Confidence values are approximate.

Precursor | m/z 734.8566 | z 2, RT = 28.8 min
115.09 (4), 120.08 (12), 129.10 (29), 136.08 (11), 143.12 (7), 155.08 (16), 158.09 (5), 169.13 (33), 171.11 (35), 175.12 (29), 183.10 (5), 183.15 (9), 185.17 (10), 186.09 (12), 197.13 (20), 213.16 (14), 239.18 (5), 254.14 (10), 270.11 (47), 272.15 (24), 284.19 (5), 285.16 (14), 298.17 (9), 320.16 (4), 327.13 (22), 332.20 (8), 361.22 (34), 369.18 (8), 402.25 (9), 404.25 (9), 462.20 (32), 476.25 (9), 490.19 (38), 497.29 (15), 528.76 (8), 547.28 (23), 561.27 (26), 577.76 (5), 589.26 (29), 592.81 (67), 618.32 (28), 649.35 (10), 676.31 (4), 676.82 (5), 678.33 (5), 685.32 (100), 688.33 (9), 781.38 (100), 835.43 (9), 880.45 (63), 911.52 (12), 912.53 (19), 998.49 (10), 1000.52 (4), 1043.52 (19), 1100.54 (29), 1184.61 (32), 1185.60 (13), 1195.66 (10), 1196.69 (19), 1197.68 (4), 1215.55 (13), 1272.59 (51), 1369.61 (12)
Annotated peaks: {"175.12": "y1+ +R", "361.22": "y3+ +SV", "476.25": "y4+ +D", "547.28": "y5+ +A", "618.32": "y6+ +A", "781.38": "y7+ +Y", "880.45": "y8+ +V", "1043.52": "y9+ +Y", "1100.54": "y10+ +G", "1215.55": "y11+ +D", "1272.59": "y12+ +G", "685.32": "y13++ +P", "197.13": "b2+ +VP", "369.18": "b4+ +GD", "589.26": "b6+ +GY", "688.33": "b7+ +V", "158.09": "y1-NH3+", "676.31": "y13-H2O++", "676.82": "y13-NH3++", "169.13": "a2+", "561.27": "a6+", "155.08": "int. PG", "270.11": "int. PGD", "320.16": "int. GYV", "327.13": "int. PGDG", "490.19": "int. PGDGY", "136.08": "imm. Y"}
Candidate: VPGDGYVYAADSVR
How sure: confident, 99%
Mods: none; Elemental formula: C65H97N17O22; Monoisotopic mass: 1467.6994 Da; Bonds covered: 12 of 13; Species: Myxococcus xanthus

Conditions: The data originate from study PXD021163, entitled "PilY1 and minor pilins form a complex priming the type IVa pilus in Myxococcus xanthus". Origin (species): Myxococcus xanthus DK 1622. The proteins were cleaved with trypsin. Spectrometer: Q Exactive.